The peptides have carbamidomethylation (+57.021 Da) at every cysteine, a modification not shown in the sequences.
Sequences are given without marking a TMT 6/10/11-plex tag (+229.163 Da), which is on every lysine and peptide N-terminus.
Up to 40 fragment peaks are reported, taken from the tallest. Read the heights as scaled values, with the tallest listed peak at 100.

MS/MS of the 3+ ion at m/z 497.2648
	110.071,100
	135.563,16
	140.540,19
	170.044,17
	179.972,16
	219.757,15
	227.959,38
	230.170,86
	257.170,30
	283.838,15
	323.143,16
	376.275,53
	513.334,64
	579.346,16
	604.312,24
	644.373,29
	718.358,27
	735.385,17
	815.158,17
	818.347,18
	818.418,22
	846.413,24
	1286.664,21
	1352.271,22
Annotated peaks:
y1 +K	376.275
y2 +H	513.334
y2²⁺	257.170
y3 +M	644.373
b4	604.312
b5 +N	718.358
b6 +Q	846.413
a6	818.418
immonium H	110.071
intact tag	230.170
Hits:
#1 ESGTNQMHK (confidence 99%)
PTMs: only the fixed ones
Chemical formula: C56[13C]8H106N16[15N]2O20S
Calculated monoisotopic mass: 1488.7761 Da
Precursor error: -2.3 ppm
Explained intensity: 64%
Backbone bonds with an ion: 5 of 8
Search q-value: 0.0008
Protein: E3 ubiquitin-protein ligase Ufd4 (Ufd4, Q9VL06)
Location: 1496-1504
Observed mass: 1488.773 Da

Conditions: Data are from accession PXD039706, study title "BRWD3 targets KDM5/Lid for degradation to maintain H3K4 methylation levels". Source species: Drosophila melanogaster. Experimental condition: material: embryos; time: 18-24 h after egg laying; extract: anti-HA immunoprecipitation; mixed conditions: BRWD3-HA IP and Oregon-R control IP, 3 replicates each. Cleavage enzyme: trypsin. MS instrument: Orbitrap Fusion | fragmentation: HCD.